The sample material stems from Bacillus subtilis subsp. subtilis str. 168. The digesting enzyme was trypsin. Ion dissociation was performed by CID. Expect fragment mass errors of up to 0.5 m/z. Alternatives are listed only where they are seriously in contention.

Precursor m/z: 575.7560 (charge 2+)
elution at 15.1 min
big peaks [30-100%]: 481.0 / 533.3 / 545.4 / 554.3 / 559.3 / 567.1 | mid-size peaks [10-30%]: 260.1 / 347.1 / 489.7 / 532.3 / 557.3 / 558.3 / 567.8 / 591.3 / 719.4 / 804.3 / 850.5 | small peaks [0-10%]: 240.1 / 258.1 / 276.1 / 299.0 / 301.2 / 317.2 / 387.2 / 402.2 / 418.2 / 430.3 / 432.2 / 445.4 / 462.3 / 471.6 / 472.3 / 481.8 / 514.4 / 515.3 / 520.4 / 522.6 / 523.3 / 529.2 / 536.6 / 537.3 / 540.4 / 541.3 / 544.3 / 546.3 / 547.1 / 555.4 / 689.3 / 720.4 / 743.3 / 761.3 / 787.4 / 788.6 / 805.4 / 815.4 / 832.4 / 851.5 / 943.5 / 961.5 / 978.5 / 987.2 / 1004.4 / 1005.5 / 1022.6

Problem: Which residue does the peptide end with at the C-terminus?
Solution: It is lysine (K).

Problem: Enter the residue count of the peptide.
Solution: A total of 9 residues.

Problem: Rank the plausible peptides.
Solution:
1) (+43.01)-EQMKEDAEK (85%)

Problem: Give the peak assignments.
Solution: y2 276.1; b2 301.2; y3 347.1; b3 432.2; y4 462.3; y8-H2O++ 481.0; y8++ 489.7; a4 532.3; p-H2O++ 567.1; y5 591.3; b5 689.3; y6 719.4; y6 M+1 720.4; b6-NH3 787.4; b6 804.3; b6 M+1 805.4; y7-H2O 832.4; y7 850.5; y7 M+1 851.5; y8-NH3 961.5; y8 978.5

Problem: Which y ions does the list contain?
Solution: y2, y3, y4, y5, y6, y7 and y8.

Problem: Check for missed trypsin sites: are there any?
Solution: Yes, 1; the enzyme did not cut after K4.